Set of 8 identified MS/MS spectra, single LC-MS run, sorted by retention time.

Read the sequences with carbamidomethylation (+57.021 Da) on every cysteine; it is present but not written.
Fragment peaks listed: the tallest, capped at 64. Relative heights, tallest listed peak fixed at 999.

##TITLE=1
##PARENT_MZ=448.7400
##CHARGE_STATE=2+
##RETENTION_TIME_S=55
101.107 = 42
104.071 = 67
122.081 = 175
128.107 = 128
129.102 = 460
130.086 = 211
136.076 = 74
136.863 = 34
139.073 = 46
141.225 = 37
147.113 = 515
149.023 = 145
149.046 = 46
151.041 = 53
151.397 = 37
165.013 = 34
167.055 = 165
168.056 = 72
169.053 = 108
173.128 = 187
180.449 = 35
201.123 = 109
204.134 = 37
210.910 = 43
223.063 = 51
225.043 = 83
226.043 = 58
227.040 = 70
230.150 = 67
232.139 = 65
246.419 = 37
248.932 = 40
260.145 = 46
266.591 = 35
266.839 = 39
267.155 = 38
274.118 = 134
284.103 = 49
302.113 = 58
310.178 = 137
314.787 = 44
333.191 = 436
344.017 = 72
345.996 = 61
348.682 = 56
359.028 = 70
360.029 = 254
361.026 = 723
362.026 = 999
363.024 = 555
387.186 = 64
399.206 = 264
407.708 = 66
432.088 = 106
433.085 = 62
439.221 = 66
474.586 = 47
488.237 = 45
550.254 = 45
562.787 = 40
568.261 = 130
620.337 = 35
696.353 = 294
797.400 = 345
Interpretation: VTKEEYK - 99%
Peaks accounted for: 101.107 is imm(K); 129.102 is y1-H2O; 130.086 is y1-NH3; 136.076 is imm(Y); 147.113 is y1; 173.128 is a2; 201.123 is b2; 310.178 is y2; 348.682 is y5++; 387.186 is internal KEE; 399.206 is y6++; 439.221 is y3; 488.237 is internal TKEE; 550.254 is y4-H2O; 568.261 is y4; 696.353 is y5; 797.400 is y6

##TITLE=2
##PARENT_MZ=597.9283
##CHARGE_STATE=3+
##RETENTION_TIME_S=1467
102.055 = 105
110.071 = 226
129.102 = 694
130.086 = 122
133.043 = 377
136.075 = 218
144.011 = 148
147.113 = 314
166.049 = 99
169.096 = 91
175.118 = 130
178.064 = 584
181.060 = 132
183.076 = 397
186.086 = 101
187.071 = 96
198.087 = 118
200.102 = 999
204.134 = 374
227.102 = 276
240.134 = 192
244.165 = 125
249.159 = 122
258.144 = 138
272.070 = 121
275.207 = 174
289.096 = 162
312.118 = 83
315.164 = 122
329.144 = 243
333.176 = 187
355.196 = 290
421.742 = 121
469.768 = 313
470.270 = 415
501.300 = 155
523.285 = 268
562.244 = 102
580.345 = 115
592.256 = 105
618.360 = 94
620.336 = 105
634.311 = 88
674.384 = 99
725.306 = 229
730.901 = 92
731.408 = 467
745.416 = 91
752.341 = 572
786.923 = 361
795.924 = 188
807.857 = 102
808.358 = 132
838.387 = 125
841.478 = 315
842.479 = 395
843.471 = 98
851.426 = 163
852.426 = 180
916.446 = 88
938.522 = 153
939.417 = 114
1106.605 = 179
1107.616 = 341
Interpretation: CQGGANAGHTIYNDEGK - 90%
Peaks accounted for: 102.055 is imm(E); 110.071 is imm(H); 129.102 is y1-H2O; 130.086 is y1-NH3; 133.043 is a1; 136.075 is imm(Y); 147.113 is y1; 186.086 is internal GGA; 204.134 is y2; 272.070 is b2-NH3; 289.096 is b2; 315.164 is y3-H2O; 333.176 is y3; 562.244 is y5; 592.256 is prec-NH3+++; 725.306 is y6; 752.341 is y15++; 807.857 is y16-NH3++; 808.358 is y16-NH3++ isotope; 838.387 is y7

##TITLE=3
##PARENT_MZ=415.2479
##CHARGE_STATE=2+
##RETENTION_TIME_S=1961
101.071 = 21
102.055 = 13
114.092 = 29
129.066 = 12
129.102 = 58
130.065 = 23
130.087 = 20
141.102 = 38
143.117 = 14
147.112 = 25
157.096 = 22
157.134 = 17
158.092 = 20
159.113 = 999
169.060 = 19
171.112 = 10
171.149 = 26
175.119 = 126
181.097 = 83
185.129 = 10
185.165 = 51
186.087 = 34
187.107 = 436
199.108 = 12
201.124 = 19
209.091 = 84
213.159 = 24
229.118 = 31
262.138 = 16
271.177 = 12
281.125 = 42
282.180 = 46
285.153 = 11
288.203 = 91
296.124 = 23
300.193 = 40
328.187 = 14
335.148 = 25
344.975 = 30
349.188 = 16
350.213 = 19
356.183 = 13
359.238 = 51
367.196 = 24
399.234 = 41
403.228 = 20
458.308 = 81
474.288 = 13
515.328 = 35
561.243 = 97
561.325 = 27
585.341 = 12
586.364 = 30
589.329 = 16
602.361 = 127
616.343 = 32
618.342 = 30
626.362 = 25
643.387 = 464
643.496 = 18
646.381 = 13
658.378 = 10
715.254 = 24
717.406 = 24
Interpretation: SVGQVALR - 99%
Peaks accounted for: 101.071 is imm(Q); 129.102 is internal VG-CO; 143.117 is internal VA-CO; 157.096 is internal VG; 157.134 is internal AL-CO; 158.092 is y1-NH3; 159.113 is a2; 171.112 is internal VA; 175.119 is y1; 185.129 is internal AL; 186.087 is internal GQ; 187.107 is b2; 271.177 is y2-NH3; 288.203 is y2; 359.238 is y3; 458.308 is y4; 586.364 is y5; 626.362 is y6-NH3; 643.387 is y6

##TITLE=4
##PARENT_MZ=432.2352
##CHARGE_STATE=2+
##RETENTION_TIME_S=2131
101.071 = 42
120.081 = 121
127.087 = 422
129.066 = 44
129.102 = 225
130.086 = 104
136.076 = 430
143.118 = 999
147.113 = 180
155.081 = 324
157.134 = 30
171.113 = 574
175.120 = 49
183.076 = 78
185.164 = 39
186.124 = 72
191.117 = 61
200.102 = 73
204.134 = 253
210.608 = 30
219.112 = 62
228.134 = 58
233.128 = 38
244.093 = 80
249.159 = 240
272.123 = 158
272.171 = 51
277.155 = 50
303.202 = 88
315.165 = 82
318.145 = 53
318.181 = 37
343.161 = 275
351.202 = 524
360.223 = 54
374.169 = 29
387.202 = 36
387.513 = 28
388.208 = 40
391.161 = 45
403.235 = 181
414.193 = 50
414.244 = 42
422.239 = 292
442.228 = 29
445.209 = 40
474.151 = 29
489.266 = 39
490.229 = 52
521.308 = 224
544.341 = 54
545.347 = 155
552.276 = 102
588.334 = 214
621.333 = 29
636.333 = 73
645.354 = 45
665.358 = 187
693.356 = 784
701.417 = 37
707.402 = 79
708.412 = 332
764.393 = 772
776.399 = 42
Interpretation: VAGDVAFGK - 99%
Peaks accounted for: 101.071 is internal AG-CO; 120.081 is imm(F); 129.066 is internal AG; 129.102 is y1-H2O; 130.086 is y1-NH3; 143.118 is a2; 147.113 is y1; 171.113 is b2; 186.124 is y2-H2O; 191.117 is internal AF-CO; 204.134 is y2; 219.112 is internal AF; 228.134 is b3; 244.093 is internal AGD; 272.123 is internal GDV; 315.165 is a4; 318.181 is internal VAF; 343.161 is b4; 351.202 is y3; 422.239 is y4; 442.228 is b5; 521.308 is y5; 636.333 is y6; 693.356 is y7; 764.393 is y8
Likely interfering peptide: YIVENVK/2 at m/z 432.75, with 277.155 is b2; 360.223 is y3; 489.266 is y4; 588.334 is y5; 701.417 is y6

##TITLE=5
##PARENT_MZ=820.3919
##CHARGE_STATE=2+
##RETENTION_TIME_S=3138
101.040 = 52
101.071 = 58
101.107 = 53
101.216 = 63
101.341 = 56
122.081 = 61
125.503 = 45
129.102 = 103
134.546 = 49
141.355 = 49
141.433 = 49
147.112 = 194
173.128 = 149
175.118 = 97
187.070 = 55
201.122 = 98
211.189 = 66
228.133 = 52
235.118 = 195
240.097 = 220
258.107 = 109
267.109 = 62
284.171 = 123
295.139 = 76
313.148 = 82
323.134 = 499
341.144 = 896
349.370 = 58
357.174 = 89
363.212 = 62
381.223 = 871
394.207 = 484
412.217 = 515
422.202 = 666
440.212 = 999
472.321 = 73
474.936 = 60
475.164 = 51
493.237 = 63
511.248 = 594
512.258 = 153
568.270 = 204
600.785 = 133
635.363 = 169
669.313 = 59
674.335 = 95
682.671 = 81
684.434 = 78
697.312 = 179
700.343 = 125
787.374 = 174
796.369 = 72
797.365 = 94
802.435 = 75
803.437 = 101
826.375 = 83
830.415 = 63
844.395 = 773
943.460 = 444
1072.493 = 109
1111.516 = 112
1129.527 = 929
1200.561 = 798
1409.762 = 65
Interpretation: [-17.0265]-QQTVAGEVGSSTMPHK - 99%
Peaks accounted for: 101.071 is imm(Q); 101.107 is imm(K); 129.102 is y1-H2O; 147.112 is y1; 173.128 is internal TV-CO; 187.070 is internal GE; 201.122 is internal TV; 228.133 is internal VAG; 235.118 is internal PH; 240.097 is b2; 258.107 is internal AGE; 284.171 is y2; 313.148 is a3; 323.134 is b3-H2O; 341.144 is b3; 357.174 is internal VAGE; 363.212 is y3-H2O; 381.223 is y3; 412.217 is a4; 422.202 is b4-H2O; 440.212 is b4; 493.237 is b5-H2O; 511.248 is b5; 512.258 is y4; 568.270 is b6; 600.785 is y12++; 669.313 is a7; 697.312 is b7; 700.343 is y6; 787.374 is y7; 844.395 is y8; 943.460 is y9; 1111.516 is y11-H2O; 1129.527 is y11; 1200.561 is y12

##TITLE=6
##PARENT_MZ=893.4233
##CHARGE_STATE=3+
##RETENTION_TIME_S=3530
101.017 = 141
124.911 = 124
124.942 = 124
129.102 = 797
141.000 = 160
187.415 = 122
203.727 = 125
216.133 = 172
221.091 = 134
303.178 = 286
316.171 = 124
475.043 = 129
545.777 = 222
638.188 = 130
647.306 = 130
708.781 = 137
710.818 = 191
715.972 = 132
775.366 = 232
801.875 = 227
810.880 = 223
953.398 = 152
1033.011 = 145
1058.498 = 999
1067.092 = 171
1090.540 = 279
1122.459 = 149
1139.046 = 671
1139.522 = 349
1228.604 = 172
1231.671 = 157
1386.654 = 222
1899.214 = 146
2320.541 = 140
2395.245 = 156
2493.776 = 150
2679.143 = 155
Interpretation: [+42.0106]-GSSKPDVEQGQHQSLPWTQQDQR - 90%
Peaks accounted for: 303.178 is y2; 710.818 is b13++; 775.366 is y6; 801.875 is b15-H2O++; 810.880 is b15++; 1033.011 is y17++; 1058.498 is y8; 1139.046 is y19++; 1386.654 is y11

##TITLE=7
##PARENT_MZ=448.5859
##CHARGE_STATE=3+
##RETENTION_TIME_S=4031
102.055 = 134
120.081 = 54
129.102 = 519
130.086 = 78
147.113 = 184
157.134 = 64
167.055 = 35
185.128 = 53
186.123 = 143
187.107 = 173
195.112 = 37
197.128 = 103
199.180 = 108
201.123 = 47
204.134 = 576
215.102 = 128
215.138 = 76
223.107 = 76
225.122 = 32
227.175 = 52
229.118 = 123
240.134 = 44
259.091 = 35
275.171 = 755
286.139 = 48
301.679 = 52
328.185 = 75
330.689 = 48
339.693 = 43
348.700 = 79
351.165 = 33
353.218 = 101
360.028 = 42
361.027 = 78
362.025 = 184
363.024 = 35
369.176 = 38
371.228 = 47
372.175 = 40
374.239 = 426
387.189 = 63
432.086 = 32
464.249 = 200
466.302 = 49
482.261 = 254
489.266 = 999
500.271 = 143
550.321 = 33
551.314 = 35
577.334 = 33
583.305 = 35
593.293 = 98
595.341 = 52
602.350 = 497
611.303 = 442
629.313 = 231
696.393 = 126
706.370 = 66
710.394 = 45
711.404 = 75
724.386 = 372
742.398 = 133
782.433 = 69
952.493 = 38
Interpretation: ELKEEILDVAGK - 99%
Peaks accounted for: 102.055 is a1; 129.102 is y1-H2O; 130.086 is y1-NH3; 147.113 is y1; 186.123 is y2-H2O; 187.107 is y2-NH3; 199.180 is internal IL-CO; 201.123 is internal LD-CO; 204.134 is y2; 215.102 is internal DV; 215.138 is a2; 225.122 is b2-H2O; 227.175 is internal IL; 229.118 is internal LD; 259.091 is internal EE; 275.171 is y3; 286.139 is internal DVA; 301.679 is y6++; 328.185 is internal LDV; 353.218 is b3-H2O; 369.176 is internal KEE-H2O; 371.228 is b3; 372.175 is internal EEI; 374.239 is y4; 387.189 is internal KEE; 482.261 is b4-H2O; 489.266 is y5; 500.271 is b4; 551.314 is y10++; 602.350 is y6; 611.303 is b5-H2O; 629.313 is b5; 724.386 is b6-H2O; 742.398 is b6; 952.493 is b8-H2O

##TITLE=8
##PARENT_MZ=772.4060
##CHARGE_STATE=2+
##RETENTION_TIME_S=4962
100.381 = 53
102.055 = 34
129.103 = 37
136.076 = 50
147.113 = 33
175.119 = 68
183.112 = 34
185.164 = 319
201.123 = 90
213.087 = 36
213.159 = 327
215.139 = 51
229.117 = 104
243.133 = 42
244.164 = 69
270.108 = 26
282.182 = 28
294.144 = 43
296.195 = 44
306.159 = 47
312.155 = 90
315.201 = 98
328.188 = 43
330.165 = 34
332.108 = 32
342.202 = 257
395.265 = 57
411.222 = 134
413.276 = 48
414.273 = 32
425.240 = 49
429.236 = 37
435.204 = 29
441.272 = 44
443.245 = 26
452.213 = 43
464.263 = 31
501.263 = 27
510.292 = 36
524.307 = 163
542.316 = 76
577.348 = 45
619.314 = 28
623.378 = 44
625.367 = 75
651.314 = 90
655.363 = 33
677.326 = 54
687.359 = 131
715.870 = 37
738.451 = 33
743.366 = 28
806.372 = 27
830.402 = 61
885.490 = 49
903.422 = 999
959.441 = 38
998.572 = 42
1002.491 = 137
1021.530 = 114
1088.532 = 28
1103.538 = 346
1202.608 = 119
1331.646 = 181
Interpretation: IVEVTVPEIEEMR - 99%
Peaks accounted for: 102.055 is imm(E); 175.119 is y1; 183.112 is internal VT-H2O; 185.164 is a2; 201.123 is internal VT; 213.159 is b2; 215.139 is internal EI-CO; 229.117 is internal VE; 243.133 is internal EI; 306.159 is y2; 312.155 is internal EVT-H2O; 328.188 is internal VEV; 330.165 is internal EVT; 342.202 is b3; 413.276 is a4; 429.236 is internal VEVT; 435.204 is y3; 441.272 is b4; 452.213 is y7++; 524.307 is b5-H2O; 542.316 is b5; 623.378 is b6-H2O; 677.326 is y5; 715.870 is y12++; 806.372 is y6; 903.422 is y7; 1002.491 is y8; 1103.538 is y9; 1202.608 is y10; 1331.646 is y11
Likely interfering peptide: LGIQPIMM[+15.9949]SAGELESGNAGEPAK/3 at m/z 772.71, with 147.113 is y1; 315.201 is y3; 501.263 is y5; 743.366 is y8; 830.402 is y9; 959.441 is y10

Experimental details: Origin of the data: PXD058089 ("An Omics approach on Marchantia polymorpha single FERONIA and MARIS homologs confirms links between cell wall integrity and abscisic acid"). Sample organism: Marchantia polymorpha. enzyme=trypsin. Instrument and fragmentation method: Q Exactive Plus, HCD.